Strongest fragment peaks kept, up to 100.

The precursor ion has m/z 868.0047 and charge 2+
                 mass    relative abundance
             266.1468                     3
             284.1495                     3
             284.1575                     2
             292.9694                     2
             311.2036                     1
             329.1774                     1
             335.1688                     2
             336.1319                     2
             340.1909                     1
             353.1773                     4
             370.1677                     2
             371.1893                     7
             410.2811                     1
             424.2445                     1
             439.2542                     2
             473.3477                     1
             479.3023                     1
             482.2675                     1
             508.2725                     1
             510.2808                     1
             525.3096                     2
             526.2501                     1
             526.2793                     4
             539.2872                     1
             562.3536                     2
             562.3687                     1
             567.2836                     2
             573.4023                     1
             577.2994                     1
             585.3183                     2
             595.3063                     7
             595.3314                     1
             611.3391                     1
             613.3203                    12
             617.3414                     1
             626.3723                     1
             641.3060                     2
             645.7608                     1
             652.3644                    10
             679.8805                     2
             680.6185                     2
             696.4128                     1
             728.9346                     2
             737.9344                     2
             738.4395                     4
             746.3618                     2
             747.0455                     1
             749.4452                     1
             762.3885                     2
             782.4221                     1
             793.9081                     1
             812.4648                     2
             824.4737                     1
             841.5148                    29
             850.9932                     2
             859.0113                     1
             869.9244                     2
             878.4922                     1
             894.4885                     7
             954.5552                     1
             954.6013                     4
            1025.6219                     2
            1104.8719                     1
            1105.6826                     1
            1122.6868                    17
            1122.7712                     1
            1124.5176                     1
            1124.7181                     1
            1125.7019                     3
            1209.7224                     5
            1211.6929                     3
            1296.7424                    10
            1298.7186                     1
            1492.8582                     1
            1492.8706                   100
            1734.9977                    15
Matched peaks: y5+ 573.40 | y8+ 841.51 | y9+ 954.60 | y10+ 1025.62 | y11+ 1122.69 | y12+ 1209.72 | y13+ 1296.74 | y15+ 1492.87 | b3+ 340.19 | b4+ 439.25 | b5+ 526.28 | b6+ 613.32 | b9+ 894.49 | y8-NH3+ 824.47 | y11-NH3+ 1105.68 | y15-H2O++ 737.93 | y15-NH3++ 738.44 | b5-H2O+ 508.27 | b6-H2O+ 595.31 | p-H2O++ 859.01 | p+ 1735.00 | int. PVS 284.16 | int. PVSS 371.19
Call: LEPVSSPAIPNGTLVIK
Estimated confidence: high
Other possibilities: -
Theoretical neutral mass: 1733.9927 Da
Error: +1.2 ppm
Bonds covered: 9 of 16
Protein's organism: Caulobacter vibrioides
Observed mass: 1733.995 Da

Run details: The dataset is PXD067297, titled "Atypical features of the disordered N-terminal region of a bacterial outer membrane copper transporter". Organism(s): Caulobacter vibrioides NA1000. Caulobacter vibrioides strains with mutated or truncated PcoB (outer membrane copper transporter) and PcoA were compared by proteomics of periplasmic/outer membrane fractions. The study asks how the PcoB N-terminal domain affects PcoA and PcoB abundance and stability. Recorded for this sample: strain: NA1000; medium: PYE. Cleavage enzyme: trypsin. Run on timsTOF Pro.